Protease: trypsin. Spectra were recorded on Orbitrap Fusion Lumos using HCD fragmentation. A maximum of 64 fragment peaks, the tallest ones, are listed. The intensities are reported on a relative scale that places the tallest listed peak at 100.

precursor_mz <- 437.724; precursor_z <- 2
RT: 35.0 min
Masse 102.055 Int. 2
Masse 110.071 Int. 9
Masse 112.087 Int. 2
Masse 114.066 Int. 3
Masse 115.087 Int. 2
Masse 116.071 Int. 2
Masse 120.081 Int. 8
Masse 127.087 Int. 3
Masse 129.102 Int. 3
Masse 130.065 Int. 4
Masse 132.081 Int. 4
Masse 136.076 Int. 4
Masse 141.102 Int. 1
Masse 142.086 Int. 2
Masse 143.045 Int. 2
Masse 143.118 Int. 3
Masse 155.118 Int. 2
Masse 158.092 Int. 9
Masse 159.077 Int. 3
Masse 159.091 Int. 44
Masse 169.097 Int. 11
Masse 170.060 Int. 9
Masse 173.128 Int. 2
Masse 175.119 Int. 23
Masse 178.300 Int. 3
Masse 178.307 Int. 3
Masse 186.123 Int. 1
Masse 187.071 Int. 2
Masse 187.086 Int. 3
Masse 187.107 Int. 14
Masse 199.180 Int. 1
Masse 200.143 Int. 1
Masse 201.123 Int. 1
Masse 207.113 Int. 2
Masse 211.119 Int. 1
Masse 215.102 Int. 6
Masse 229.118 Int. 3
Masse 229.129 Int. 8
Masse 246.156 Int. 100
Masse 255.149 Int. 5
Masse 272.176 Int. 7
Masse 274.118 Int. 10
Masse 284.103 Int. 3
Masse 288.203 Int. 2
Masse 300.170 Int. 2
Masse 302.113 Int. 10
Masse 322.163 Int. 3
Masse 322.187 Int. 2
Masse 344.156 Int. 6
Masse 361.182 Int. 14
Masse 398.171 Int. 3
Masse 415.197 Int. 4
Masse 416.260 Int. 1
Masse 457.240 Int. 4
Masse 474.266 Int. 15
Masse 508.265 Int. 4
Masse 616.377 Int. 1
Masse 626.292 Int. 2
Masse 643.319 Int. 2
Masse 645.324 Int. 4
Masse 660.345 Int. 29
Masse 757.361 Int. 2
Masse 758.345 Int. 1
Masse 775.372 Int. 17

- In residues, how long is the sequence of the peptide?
  The peptide is 7 residues long.

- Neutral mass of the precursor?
  First m/z − 1.00728, then × 2: 873.433 Da.

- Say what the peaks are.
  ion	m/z
immonium R-NH3	112.087
y1-NH3	158.092
internal-DA-CO	159.077
immonium W	159.091
y1	175.119
internal-DA	187.071
a2	187.107
internal-LD-CO	201.123
b2	215.102
internal-LD	229.118
y2-NH3	229.129
y2	246.156
internal-WL-CO	272.176
internal-DW-CO	274.118
internal-WL	300.170
internal-DW	302.113
y5-NH3++	322.163
y3-NH3	344.156
y3	361.182
internal-DWL	415.197
y4-NH3	457.240
y4	474.266
y5-NH3	643.319
y5	660.345
y6-H2O	757.361
y6-NH3	758.345
y6	775.372

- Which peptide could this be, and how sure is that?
  VDWLDAR [0.99]

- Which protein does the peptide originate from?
  C-type lectin (SpCTL, A0A181C4W2), residues 72 to 78 (shared; other genes: 1).